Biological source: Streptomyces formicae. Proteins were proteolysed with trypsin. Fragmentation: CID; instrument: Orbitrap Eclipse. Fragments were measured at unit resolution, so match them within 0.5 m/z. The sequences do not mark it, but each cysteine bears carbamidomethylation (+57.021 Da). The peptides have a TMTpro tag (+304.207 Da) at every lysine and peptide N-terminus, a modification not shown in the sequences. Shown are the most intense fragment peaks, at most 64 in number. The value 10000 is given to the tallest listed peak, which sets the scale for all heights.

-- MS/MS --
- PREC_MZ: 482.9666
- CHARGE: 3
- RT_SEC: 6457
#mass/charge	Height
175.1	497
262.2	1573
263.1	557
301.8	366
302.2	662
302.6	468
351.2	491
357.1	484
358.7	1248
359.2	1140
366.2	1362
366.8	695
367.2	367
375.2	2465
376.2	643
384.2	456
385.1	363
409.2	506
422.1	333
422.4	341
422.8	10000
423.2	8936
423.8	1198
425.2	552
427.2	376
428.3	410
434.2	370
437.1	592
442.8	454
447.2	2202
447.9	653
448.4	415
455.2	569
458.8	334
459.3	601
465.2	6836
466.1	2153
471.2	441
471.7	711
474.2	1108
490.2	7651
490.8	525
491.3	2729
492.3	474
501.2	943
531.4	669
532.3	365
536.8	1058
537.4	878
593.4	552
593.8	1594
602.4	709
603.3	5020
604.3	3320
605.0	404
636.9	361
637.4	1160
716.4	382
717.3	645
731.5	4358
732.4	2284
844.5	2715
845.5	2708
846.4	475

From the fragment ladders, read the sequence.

The neutral mass calculated from the precursor m/z 482.9666 and charge 3+ is 1445.878 Da.

y ladder as read from the C-terminus, with water plus a proton (19.018) as the base:
y1 175.1: +156.1 = R
y2 262.2: +87.1 = S
y3 375.2: +113.0 = L/I
y4 490.2: +115.0 = D
y5 603.3: +113.1 = L/I
y6 716.4: +113.1 = L/I
Between the last y ion and the whole peptide (MH+): 730.5 = a gap (residues unknown)

b series | from N-terminus | start H+ (1.007):
b2 531.4: +530.4 = possibly E + P, or L/I + L/I, after taking off the terminal +304.21
b3 602.4: +71.0 = A
b4 731.5: +129.1 = E
b5 844.5: +113.0 = L/I

Partial sequence: (530.4 Da)AELLDLSR. L stands for leucine or isoleucine, which have the same mass.

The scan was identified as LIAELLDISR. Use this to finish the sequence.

The gap of 530.4 is (+304.21)-LI, calculated 530.375.
Calculated mass 1445.878 Da; observed 1445.878 Da.

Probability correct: 0.99
Explained peaks:
175.1 y1
262.2 y2
302.2 y5 2+
358.7 y6 2+
366.2 b4 2+
375.2 y3
376.2 y3 M+1
422.8 b5 2+
458.8 y8 2+
490.2 y4
531.4 b2
536.8 b7 2+
593.8 b8 2+
602.4 b3
603.3 y5
636.9 b9 2+
716.4 y6
731.5 b4
732.4 b4 M+1
844.5 b5